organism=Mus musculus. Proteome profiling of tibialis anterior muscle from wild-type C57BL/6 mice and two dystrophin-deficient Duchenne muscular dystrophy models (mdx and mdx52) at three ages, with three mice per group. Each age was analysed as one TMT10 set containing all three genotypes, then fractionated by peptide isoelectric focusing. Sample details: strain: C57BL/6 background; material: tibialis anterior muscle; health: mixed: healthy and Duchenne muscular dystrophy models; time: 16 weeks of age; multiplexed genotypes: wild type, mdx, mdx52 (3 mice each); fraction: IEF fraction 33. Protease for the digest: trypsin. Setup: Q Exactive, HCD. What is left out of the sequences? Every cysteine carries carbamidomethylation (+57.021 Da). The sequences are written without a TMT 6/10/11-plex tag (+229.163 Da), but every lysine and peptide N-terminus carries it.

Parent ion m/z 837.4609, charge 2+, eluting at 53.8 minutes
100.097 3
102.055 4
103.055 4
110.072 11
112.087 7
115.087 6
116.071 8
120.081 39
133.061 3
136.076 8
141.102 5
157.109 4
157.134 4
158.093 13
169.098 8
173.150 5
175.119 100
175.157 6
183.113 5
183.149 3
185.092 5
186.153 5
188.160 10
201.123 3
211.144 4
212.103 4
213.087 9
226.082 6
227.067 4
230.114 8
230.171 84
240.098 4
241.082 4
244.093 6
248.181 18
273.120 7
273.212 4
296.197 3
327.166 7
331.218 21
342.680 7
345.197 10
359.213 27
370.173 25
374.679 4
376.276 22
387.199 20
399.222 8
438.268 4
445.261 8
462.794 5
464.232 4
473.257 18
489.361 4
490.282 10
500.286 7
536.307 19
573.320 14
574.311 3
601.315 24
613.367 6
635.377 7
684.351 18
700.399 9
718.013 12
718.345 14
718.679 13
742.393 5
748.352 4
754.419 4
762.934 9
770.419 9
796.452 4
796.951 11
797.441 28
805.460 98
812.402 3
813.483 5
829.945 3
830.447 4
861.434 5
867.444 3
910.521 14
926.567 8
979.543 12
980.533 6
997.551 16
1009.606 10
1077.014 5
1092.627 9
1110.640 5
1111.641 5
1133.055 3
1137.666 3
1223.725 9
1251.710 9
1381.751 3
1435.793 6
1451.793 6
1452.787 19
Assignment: ENQM[Oxidation]LLSLLPDR (0.99)
Chemical formula: C69[13C]4H125N18[15N]O23S; Monoisotopic mass: 1672.9021 Da; Precursor error: +3.1 ppm; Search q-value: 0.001; Precursor neutral mass: 1672.907 Da
Explained peaks: y1 175.119, y3 387.199, y4 500.286, y5 613.367, y6 700.399, y7 813.483, y8 926.567, b1 359.213, b2 473.257, b3 601.315, b4 748.352, b5 861.434, y1-H2O 157.109, y1-NH3 158.093, y2-NH3 273.120, y3-NH3 370.173, y7-NH3 796.452, y9-CH4SO 1009.606, y10-CH4SO 1137.666, y11-CH4SO 1251.710, b4-CH4SO 684.351, b5-CH4SO 797.441, b6-CH4SO 910.521, b7-CH4SO 997.551, b8-CH4SO 1110.640, b9-CH4SO 1223.725, b11-CH4SO 1435.793, a1 331.218, a2 445.261, a3 573.320, p-CH4SO^2 805.460, imm(E) 102.055, imm(R-NH3) 112.087, whole tag 230.171, b8-CH4SO 13C 1111.641